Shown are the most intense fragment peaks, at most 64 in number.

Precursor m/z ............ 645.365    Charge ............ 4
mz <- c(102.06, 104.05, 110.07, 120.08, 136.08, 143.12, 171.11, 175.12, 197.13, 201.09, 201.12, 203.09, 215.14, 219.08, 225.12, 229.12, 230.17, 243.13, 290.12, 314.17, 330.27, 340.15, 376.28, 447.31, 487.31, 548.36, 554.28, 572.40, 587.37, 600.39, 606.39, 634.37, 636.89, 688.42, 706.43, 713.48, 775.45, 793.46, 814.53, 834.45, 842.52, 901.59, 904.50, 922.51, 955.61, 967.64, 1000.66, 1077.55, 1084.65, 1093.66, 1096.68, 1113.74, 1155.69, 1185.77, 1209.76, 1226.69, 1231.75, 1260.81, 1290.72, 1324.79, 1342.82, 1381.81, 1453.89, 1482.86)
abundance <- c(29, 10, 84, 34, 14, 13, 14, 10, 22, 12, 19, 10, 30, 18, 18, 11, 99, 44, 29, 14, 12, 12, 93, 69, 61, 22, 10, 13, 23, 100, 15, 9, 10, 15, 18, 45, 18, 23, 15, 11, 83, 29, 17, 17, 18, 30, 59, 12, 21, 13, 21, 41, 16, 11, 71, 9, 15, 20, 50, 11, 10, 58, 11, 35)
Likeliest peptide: K(tmt)ELLELEALSMAVESTGTAK(tmt) (confidence 0.99)
Calculated monoisotopic mass: 2577.4341 Da; Explained intensity: 49%; Cleavages seen: 13 of 19; Protein's organism: Homo sapiens
Peaks accounted for: {"imm E": 102.06, "imm M": 104.05, "tag ion": 230.17, "int. SMA": 290.12, "int. LEA": 314.17, "a1": 330.27, "y1": 376.28, "y2": 447.31, "b2": 487.31, "y3": 548.36, "a3": 572.40, "y4-H2O": 587.37, "b3": 600.39, "y5-H2O": 688.42, "y5": 706.43, "b4": 713.48, "y6-H2O": 775.45, "y6": 793.46, "a5": 814.53, "b5": 842.52, "y7-H2O": 904.50, "y7": 922.51, "b6": 955.61, "b7": 1084.65, "b8": 1155.69}

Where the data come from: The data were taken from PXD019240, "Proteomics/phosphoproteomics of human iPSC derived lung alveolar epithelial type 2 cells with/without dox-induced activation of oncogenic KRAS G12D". Origin (species): Homo sapiens. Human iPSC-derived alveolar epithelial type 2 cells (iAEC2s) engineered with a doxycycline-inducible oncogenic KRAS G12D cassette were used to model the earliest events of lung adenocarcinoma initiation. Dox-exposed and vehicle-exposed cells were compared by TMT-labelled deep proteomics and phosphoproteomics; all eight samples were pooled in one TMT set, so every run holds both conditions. Recorded for this sample: strain: iPSC line with NKX2-1 GFP and SFTPC tdTomato reporters; material: iPSC-derived alveolar epithelial type 2 cells; genotype: doxycycline-inducible KRAS G12D in AAVS1; extract: whole proteome; tmt mix: doxycycline vs vehicle. Cleavage enzyme: trypsin. Note that the instrument was Q Exactive HF-X. Fragment peaks have been charge-reduced to 1+ wherever their charge could be determined.